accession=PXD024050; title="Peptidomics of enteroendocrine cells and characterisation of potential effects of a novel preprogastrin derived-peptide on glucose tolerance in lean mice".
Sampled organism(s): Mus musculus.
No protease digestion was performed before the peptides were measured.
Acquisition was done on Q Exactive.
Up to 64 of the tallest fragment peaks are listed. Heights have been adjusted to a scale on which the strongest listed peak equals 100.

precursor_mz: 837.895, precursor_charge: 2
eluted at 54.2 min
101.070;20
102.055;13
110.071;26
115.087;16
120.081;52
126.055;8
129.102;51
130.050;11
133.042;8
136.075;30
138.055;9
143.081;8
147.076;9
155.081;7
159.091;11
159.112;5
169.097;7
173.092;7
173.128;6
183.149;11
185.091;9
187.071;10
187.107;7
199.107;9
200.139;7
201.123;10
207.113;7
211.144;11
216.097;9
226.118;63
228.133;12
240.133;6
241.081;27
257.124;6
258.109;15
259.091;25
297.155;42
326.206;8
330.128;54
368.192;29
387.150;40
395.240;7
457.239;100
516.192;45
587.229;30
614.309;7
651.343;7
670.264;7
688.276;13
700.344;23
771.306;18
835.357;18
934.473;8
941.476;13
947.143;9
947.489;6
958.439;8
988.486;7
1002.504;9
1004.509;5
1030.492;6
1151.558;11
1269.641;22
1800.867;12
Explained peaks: 457.24 (y5+) | 130.05 (b1+ +[Acetyl]-S) | 259.09 (b2+ +E) | 330.13 (b3+ +A) | 387.15 (b4+ +G) | 516.19 (b5+ +E) | 587.23 (b6+ +A) | 688.28 (b7+ +T) | 143.08 (y2-H2O+) | 241.08 (b2-H2O+) | 670.26 (b7-H2O+) | 771.31 (b8-H2O+) | 102.06 (a1+) | 216.10 (internal TGG) | 258.11 (internal EAG) | 297.16 (internal PQA) | 368.19 (internal PQAA) | 101.07 (immonium Q)
Rank 1: [Acetyl]-SEAGEATTGGTTLPQAAA - 0.90
Modified residues: acetylation on the N-terminus
Bond coverage: 8 of 17
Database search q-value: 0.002
Protein: Y-box-binding protein 3 (Ybx3, Q9JKB3)
Position in protein: 2-19
Observed mass: 1673.775 Da